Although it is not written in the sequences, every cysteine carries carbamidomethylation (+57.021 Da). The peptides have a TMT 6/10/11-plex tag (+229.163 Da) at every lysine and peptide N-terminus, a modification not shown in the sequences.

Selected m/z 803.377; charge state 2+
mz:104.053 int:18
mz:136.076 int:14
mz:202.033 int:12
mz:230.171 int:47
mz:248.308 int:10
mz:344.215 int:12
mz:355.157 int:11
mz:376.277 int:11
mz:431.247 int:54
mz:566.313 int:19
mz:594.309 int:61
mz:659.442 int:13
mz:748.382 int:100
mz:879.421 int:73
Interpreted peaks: b1 (344.215), b2 (431.247), b3 (594.309), b5 (748.382), b6 (879.421), a3 (566.313), immonium M (104.053), immonium Y (136.076), intact tag (230.171)
Hits: {"NSYPGMITDTMF": "fair"}
Precursor neutral mass: 1604.739 Da

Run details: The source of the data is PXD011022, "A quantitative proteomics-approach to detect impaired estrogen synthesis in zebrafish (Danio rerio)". The sample was taken from Danio rerio. Recorded for this sample: material: liver; time: 21 days exposure. The proteins were cleaved with trypsin. Measurements were performed with Q Exactive as the instrument.